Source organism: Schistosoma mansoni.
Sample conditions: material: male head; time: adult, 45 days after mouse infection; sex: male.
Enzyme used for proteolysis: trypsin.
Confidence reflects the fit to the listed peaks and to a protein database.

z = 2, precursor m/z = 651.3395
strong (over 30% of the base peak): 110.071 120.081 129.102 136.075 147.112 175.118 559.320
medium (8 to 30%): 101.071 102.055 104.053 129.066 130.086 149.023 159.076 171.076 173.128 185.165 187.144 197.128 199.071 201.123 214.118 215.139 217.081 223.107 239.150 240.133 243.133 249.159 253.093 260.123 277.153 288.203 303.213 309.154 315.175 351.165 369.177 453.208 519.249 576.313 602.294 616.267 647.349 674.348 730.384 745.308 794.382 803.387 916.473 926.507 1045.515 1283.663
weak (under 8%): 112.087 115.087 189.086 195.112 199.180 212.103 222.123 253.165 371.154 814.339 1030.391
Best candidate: QKEIEDALAER
Match probability: 0.99
Formula: C54H92N16O21
Matched intensity: 26%
Bond coverage: 6 of 10
From protein: UBX domain-containing protein 4 (A0A3Q0KDE0)
Position in protein: 209-219
Protein's organism: Schistosoma mansoni
Measured neutral mass: 1300.664 Da
Order not fixed by the main ion series: Q1-K2, A7-E10
Peak identities: y1 at 175.118 | y5 at 559.320 | y6 at 674.348 | y7 at 803.387 | y8 at 916.473 | y9 at 1045.515 | b2-H2O at 239.150 | b2-NH3 at 240.133 | b3-NH3 at 369.177 | a1 at 101.071 | imm E at 102.055 | imm R-NH3 at 112.087
Probably mixed in: HDSLYESESIM[Oxidation]AGTDRK, charge 3, m/z 652.30; its peaks: y1 at 147.112 | b2 at 253.093 | y2 at 303.213 | b4 at 453.208 | y5 at 576.313 | y6 at 647.349 | y7 at 794.382